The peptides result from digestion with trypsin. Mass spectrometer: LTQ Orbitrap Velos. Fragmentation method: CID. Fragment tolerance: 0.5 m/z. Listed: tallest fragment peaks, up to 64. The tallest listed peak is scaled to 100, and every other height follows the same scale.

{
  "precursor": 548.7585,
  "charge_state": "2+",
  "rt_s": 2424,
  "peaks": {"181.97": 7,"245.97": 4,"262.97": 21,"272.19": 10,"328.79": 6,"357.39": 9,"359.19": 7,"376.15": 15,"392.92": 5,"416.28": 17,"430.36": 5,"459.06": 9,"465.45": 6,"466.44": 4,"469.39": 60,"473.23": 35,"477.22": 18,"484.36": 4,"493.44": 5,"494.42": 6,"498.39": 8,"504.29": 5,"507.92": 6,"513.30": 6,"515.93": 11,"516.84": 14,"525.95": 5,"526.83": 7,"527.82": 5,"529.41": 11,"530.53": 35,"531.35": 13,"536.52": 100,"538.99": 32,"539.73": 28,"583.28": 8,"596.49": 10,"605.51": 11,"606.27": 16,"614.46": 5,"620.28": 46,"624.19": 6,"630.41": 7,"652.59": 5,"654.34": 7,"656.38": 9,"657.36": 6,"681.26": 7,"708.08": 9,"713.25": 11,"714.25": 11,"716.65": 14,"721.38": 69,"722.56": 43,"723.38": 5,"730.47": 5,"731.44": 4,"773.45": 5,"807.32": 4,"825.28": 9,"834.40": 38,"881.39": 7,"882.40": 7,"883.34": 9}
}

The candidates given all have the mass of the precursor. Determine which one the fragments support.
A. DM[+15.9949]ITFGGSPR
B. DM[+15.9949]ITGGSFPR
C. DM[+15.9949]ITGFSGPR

Choice A, DM[+15.9949]ITFGGSPR.

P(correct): 99%
Assigned peaks: b2 = 262.97, y2 = 272.19, y3 = 359.19, b3 = 376.15, y4 = 416.28, y5 = 473.23, b4 = 477.22, prec-H2O++ = 539.73, b5-H2O = 606.27, y6 = 620.28, b5 = 624.19, b6 = 681.26, y7 = 721.38, b8-H2O = 807.32, b8 = 825.28, y8 = 834.40